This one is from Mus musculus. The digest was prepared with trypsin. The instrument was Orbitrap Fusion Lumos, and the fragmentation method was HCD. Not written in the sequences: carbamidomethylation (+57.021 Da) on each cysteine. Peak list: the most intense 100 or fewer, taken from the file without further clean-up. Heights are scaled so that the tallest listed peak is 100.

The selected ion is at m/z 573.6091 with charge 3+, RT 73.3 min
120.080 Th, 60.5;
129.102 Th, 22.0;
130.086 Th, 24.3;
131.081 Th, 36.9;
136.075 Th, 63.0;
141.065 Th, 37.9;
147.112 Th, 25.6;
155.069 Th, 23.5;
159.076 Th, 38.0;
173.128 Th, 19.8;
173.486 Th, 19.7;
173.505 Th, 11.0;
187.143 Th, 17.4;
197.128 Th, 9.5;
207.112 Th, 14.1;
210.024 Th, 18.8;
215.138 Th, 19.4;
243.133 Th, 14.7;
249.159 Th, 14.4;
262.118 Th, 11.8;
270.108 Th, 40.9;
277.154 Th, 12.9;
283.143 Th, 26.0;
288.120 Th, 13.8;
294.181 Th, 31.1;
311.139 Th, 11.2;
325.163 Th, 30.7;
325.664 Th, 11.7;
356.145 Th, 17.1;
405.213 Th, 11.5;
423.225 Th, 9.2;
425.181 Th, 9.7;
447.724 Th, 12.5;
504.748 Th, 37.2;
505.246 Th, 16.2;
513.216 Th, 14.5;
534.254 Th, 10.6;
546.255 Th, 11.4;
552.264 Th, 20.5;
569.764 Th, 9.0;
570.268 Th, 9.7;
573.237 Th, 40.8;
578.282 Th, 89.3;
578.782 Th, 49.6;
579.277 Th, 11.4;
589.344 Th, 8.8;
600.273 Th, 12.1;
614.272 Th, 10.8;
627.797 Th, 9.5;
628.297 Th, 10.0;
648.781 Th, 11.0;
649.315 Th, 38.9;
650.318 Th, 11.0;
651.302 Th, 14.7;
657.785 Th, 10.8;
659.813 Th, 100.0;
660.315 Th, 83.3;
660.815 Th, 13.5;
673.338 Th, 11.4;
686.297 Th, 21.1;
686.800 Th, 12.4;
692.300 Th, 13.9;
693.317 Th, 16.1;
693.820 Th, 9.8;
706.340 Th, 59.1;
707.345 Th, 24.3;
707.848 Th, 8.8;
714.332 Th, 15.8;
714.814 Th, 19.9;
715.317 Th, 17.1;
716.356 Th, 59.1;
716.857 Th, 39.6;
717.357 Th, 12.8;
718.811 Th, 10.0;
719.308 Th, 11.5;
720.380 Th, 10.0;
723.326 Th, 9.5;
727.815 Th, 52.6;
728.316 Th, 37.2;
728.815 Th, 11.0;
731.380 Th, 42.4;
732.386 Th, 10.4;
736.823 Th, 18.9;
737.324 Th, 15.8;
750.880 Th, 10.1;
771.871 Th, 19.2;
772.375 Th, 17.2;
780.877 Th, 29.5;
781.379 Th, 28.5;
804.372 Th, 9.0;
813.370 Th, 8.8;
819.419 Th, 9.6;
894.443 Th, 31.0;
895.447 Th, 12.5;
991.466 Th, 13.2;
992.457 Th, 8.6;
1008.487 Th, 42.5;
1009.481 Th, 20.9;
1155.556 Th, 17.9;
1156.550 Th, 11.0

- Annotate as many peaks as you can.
  120.080 -> imm(F); 129.102 -> y1-H2O; 130.086 -> y1-NH3; 131.081 -> a2; 136.075 -> imm(Y); 141.065 -> b2-H2O; 147.112 -> y1; 159.076 -> b2; 215.138 -> internal EL-CO; 243.133 -> internal EL; 249.159 -> internal LY-CO; 262.118 -> internal FN; 270.108 -> b3-H2O; 277.154 -> internal LY; 283.143 -> internal YF-CO; 288.120 -> b3; 311.139 -> internal YF; 425.181 -> internal YFN; 447.724 -> y7++; 504.748 -> y8++; 505.246 -> y8++ iso1; 546.255 -> b5-H2O; 569.764 -> y9-NH3++; 570.268 -> y9-NH3++ iso1; 578.282 -> y9++; 578.782 -> y9++ iso1; 651.302 -> y10-NH3++; 659.813 -> y10++; 660.315 -> y10++ iso1; 660.815 -> y10++ iso2; 716.356 -> y11++; 716.857 -> y11++ iso1; 717.357 -> y11++ iso2; 731.380 -> y6; 732.386 -> y6 iso1; 771.871 -> y12-H2O++; 772.375 -> y12-H2O++ iso1; 780.877 -> y12++; 781.379 -> y12++ iso1; 894.443 -> y7; 895.447 -> y7 iso1; 991.466 -> y8-NH3; 1008.487 -> y8; 1009.481 -> y8 iso1; 1155.556 -> y9; 1156.550 -> y9 iso1

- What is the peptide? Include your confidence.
  GTELYFNYGNRQEK - near certain

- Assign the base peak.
  m/z 659.813 is due to y10++, that is, the last 10 residues (YFNYGNRQEK), charge 2+.

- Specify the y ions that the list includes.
  y1, y6, y7, y8, y9, y10, y11 and y12.

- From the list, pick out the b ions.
  b2 and b3.